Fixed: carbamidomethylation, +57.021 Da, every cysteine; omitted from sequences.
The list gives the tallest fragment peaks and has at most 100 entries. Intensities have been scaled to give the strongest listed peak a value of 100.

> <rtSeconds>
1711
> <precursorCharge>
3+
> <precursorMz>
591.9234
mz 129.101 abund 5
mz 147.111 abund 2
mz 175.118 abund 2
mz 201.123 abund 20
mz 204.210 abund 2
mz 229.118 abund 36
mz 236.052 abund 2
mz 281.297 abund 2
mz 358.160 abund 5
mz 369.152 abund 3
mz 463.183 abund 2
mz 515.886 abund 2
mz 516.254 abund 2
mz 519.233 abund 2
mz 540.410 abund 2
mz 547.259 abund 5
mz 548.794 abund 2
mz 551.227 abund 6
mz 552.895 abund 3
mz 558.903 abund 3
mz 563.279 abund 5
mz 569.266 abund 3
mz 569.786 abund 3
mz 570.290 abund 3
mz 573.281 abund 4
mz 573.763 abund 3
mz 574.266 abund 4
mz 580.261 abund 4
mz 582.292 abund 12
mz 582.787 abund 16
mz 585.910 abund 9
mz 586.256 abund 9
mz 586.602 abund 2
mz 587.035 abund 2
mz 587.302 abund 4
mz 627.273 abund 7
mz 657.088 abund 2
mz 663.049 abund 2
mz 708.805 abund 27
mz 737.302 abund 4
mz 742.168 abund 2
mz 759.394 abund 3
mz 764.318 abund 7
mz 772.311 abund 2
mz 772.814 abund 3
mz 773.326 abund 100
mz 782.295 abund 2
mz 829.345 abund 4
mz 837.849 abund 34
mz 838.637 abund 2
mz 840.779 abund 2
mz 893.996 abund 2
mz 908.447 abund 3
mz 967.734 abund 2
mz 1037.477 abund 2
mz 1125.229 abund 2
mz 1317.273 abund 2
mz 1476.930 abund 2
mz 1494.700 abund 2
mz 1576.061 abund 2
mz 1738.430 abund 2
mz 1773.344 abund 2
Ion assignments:
* 773.326 = y11^2
* 229.118 = b2
* 837.849 = y12^2
* 708.805 = y10^2
* 201.123 = a2
* 627.273 = y9^2
* 764.318 = y11-18^2
* 551.227 = y4
* 358.160 = b3
* 547.259 = y8^2
* 737.302 = y5
* 369.152 = y5^2
* 558.903 = y12^3
* 519.233 = b8^2
* 515.886 = y11^3
* 175.118 = y1
Interpretation: VEEYCEKVWCTDR - secure
Modifications: only the fixed ones
Theoretical neutral mass: 1772.7498 Da
Bonds covered: 8 of 12

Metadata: Conditions of this sample: run type: standard. Fragmentation by HCD. These are synthetic peptides, not a digest.